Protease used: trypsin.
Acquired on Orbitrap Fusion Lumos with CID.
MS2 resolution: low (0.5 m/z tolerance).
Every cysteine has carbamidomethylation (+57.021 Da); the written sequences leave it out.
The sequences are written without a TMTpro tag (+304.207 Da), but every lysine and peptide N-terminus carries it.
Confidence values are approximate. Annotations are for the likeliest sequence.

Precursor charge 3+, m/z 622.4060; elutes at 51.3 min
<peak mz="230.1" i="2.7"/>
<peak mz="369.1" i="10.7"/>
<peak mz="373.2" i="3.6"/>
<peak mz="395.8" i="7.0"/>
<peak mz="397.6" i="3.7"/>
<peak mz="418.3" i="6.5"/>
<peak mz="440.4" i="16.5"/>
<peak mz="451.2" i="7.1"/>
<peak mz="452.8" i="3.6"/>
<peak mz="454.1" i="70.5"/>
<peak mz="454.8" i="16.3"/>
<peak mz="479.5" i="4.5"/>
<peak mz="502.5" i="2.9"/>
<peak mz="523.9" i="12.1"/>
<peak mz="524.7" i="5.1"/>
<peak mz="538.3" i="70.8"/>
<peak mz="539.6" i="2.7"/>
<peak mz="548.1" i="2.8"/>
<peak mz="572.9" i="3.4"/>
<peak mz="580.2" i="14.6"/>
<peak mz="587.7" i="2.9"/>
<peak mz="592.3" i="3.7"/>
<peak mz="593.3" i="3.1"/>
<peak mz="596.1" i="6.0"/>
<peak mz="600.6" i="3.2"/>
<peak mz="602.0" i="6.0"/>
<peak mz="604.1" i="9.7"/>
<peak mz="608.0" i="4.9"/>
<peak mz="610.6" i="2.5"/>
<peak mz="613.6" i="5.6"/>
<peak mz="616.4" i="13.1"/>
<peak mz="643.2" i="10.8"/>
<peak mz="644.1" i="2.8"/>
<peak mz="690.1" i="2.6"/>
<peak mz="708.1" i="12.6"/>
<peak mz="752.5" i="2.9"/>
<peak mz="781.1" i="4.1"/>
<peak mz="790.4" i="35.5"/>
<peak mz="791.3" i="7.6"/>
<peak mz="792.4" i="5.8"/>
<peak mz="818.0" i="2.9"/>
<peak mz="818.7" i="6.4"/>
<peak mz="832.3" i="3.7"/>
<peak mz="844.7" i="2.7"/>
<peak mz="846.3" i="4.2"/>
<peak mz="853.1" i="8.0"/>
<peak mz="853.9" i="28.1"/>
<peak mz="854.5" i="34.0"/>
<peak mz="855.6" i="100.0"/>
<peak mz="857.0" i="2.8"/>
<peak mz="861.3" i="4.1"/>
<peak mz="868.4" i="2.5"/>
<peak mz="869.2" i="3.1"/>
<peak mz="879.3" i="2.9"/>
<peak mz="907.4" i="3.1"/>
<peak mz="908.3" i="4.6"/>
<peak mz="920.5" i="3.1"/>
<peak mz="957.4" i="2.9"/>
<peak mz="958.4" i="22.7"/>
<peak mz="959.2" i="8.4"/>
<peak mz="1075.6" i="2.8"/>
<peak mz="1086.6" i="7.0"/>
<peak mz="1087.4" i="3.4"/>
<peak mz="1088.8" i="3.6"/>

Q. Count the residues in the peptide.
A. Length: 9 residues.

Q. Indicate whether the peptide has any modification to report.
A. No.

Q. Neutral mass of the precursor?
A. 1864.196 Da. Working: subtract the proton mass 1.00728 from the m/z, then multiply by 3.

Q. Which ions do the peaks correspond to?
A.
- 451.2: y1
- 580.2: y2
- 790.4: y4
- 395.8: y4++
- 861.3: y5
- 958.4: y6
- 369.1: b1++
- 907.4: b3
- 454.1: b3++
- 1075.6: b5
- 538.3: b5++
- 643.2: b7++
- 708.1: b8++
- 616.4: p-H2O+++
- 791.3: y4 isotope
- 959.2: y6 isotope

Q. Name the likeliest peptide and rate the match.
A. KGLPAPIEK (firm, 99%)

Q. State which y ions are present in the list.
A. y1, y2, y4, y5 and y6.

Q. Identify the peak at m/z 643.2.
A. The peak at m/z 643.2 comes from b7++, that is, the first 7 residues (KGLPAPI), charge 2+.